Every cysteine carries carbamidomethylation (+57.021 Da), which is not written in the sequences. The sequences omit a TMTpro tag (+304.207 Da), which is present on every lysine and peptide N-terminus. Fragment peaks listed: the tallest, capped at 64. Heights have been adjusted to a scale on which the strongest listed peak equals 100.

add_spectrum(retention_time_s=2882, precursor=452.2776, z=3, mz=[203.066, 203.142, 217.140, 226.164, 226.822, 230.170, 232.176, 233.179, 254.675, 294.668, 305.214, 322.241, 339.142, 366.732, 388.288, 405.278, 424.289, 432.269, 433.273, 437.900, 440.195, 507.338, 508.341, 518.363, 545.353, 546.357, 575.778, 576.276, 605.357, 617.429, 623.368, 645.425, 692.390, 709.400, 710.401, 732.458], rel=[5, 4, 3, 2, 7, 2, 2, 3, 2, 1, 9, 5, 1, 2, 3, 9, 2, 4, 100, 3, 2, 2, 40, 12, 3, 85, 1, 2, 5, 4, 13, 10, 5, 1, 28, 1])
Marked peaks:
m/z 226.164: y1²⁺
m/z 508.341: y2
m/z 254.675: y2²⁺
m/z 623.368: y3
m/z 710.401: y4
m/z 433.273: b1
m/z 546.357: b2
m/z 645.425: b3
m/z 732.458: b4
m/z 605.357: y3-H2O
m/z 692.390: y4-H2O
m/z 405.278: a1
m/z 518.363: a2
m/z 617.429: a3
m/z 203.066: internal SD
m/z 305.214: intact tag
Leading candidate: QLVSDGK
Confidence: 0.99
Mods: only the fixed ones
Chemical formula: C47[13C]14H105N11[15N]4O18
Error: -0.3 ppm
Share of listed intensity explained: 86%
Cleavages seen: 6 of 6
Organism: Bdellovibrio bacteriovorus
Order not shown by the fragments: none

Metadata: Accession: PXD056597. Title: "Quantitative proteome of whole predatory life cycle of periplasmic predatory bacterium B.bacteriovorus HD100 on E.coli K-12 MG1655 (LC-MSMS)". The sample was taken from Bdellovibrio bacteriovorus HD100. Proteins were proteolysed with trypsin. These spectra were measured on Orbitrap Fusion Lumos.